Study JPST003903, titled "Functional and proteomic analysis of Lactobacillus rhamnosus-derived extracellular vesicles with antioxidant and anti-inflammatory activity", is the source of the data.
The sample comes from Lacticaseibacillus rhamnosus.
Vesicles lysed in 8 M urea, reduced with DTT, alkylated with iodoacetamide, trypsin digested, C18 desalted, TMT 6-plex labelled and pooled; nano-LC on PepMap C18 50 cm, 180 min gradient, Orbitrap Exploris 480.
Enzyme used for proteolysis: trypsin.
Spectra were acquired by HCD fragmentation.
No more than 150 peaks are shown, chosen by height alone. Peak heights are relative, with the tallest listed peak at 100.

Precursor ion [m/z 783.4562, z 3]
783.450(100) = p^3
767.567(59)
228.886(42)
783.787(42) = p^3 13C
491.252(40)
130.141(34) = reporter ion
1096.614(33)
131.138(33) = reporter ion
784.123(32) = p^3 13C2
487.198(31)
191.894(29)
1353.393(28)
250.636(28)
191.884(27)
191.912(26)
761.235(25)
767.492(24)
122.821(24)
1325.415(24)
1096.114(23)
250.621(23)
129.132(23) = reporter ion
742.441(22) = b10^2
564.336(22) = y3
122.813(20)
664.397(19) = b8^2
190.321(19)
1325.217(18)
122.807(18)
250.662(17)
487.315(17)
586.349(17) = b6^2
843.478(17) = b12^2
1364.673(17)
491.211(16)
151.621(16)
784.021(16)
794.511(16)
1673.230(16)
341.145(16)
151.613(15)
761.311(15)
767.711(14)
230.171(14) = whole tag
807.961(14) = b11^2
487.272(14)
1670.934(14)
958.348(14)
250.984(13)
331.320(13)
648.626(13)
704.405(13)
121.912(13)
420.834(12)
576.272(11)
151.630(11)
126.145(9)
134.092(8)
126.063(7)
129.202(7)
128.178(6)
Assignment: (+229.16)-MDK(+229.16)PQIGVVGMAVMGK(+229.16)
Confidence in the match: 0.90
Lower-ranked matches: none in contention
Modified residues: a TMT 6/10/11-plex tag on the N-terminus, a TMT 6/10/11-plex tag on K3 and a TMT 6/10/11-plex tag on K16
Monoisotopic mass: 2347.3398 Da
Mass error: +3.0 ppm
Intensity explained: 30%
Backbone bonds with an ion: 6 of 15
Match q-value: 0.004
Observed mass: 2347.347 Da
Order taken from the database: M1-I6, G7-V8, V9-G10, M14-K16